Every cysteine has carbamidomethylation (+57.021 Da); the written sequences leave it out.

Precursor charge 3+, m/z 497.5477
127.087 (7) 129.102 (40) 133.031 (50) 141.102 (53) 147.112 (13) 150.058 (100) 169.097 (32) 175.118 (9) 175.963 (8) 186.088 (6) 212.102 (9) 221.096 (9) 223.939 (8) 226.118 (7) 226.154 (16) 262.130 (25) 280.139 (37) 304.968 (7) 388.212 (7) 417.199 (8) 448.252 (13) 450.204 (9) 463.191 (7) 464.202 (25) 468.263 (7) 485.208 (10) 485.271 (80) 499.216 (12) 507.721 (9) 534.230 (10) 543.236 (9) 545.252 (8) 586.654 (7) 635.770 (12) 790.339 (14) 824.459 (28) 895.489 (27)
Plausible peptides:
1. AAHHQMNHSAANAM | 0.99
Precursor mass error: -6.0 ppm | Matched intensity: 36% | Bond coverage: 9 of 13 | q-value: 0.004 | Protein match: Muscleblind-like protein 3 (Mbnl3, Q8R003) | Location: 244-257 | Protein's organism: Mus musculus | Termini: one end was not made by the enzyme | Order taken from the database: A1-H3, M6-N7, A11-N12
Peak identities:
150.058  y1
280.139  b3
262.130  b3-H2O
464.202  b8++
790.339  b7
635.770  b12++
534.230  b10-H2O++
507.721  b9++
221.096  y2
543.236  b10++
545.252  b5
417.199  b4

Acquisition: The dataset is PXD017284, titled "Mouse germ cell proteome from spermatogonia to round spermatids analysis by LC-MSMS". The sample was sourced from Mus musculus. Recorded for this sample: material: male germ cells; fraction: fraction 5. The digest was prepared with trypsin. Fragment spectra were generated by HCD and measured on Q Exactive HF.